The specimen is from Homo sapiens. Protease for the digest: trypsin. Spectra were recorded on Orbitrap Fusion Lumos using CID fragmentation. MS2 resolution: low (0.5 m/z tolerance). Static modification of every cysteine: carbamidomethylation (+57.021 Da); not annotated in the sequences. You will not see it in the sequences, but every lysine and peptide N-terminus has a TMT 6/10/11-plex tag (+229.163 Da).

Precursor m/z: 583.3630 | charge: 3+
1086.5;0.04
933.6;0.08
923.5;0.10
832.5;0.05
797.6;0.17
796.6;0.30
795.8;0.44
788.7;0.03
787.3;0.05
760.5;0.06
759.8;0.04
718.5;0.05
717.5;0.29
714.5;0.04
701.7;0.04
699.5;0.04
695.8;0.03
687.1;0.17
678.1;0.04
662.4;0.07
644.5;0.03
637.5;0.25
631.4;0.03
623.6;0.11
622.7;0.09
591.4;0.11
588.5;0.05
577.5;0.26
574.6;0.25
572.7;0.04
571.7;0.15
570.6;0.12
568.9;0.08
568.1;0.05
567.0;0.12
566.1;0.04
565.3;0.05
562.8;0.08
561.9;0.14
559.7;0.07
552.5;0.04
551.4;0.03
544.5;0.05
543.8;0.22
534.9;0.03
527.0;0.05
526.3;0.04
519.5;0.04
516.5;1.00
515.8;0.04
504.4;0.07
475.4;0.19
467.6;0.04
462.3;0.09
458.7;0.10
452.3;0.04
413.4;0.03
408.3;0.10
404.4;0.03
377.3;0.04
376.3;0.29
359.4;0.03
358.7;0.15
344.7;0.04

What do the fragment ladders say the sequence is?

The precursor, m/z 583.3630 with charge state 3+, has neutral mass 1747.067 Da.

y-ion ladder, read starting at the C-terminus, from H2O plus a proton (19.018):
y1 376.3: +357.3 = K(+229.16)
y2 475.4: +99.1 = V
y3 588.5: +113.1 = L/I
y4 717.5: +129.0 = E
y5 832.5: +115.0 = D
y6 933.6: +101.1 = T
Gap between the last y ion and the whole peptide (MH+): 814.5 = a gap (residues unknown)

From these steps alone: <gap 814.5>TDELVK. Each L may be isoleucine.

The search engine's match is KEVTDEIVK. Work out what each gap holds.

814.5: (+229.16)-K(+229.16)EV, 814.532 by calculation
Whole peptide: calculated 1747.070 Da, measured 1747.067.

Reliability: 99%
Annotated peaks: {"b(2)^2+": 358.7, "y(1)": 376.3, "y(1) M+1": 377.3, "y(2)": 475.4, "b(5)^2+": 516.5, "prec-H2O^3+": 577.5, "y(3)": 588.5, "b(7)^2+": 637.5, "b(8)^2+": 687.1, "y(4)": 717.5, "y(4) M+1": 718.5, "y(5)": 832.5, "y(6)": 933.6}